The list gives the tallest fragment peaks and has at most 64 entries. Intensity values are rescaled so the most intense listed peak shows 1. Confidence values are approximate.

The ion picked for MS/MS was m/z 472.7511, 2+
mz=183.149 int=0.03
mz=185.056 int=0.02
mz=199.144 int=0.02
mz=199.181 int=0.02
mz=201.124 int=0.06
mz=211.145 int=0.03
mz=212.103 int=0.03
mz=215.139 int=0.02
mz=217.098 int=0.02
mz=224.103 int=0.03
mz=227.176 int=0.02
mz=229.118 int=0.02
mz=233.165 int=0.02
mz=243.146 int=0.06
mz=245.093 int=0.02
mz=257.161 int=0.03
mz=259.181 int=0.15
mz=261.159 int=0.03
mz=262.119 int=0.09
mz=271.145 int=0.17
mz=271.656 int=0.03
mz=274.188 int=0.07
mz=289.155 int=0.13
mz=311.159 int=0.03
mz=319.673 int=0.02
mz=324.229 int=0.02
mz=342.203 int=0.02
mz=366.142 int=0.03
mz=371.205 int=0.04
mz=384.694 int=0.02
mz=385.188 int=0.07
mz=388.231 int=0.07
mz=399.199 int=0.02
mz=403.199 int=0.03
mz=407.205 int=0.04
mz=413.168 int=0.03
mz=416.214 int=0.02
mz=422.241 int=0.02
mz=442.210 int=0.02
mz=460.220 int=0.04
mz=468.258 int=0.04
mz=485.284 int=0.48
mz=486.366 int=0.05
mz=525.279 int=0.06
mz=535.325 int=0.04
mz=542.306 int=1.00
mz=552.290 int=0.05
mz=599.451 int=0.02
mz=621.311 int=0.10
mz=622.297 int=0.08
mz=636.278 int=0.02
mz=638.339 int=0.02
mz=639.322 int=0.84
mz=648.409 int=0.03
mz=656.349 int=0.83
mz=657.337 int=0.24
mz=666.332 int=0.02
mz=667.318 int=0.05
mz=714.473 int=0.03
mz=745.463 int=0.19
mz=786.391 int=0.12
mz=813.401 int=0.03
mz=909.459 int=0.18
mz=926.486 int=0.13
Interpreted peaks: 274.188 [y2], 388.231 [y3], 485.284 [y4], 243.146 [y4^2+], 542.306 [y5], 271.656 [y5^2+], 656.349 [y6], 289.155 [b2], 403.199 [b3], 460.220 [b4], 257.161 [y2-NH3], 371.205 [y3-NH3], 468.258 [y4-NH3], 525.279 [y5-NH3], 639.322 [y6-NH3], 786.391 [y7-NH3], 271.145 [b2-H2O], 385.188 [b3-H2O], 442.210 [b4-H2O], 261.159 [a2], 212.103 [internal-PN], 262.119 [internal-FN]
Candidate: [+27.9949]-LFNGPNVR (0.80)

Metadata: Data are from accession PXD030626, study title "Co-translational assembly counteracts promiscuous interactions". The sample is from Saccharomyces cerevisiae. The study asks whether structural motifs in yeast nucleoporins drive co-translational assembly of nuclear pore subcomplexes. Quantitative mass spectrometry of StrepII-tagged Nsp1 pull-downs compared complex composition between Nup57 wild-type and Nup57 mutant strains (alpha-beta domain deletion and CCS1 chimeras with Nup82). Conditions of this sample: material: affinity pull-down eluate. Digest: trypsin. Recorded on Orbitrap Fusion Lumos. Fragments with a clear isotope pattern were recalculated as singly charged ions.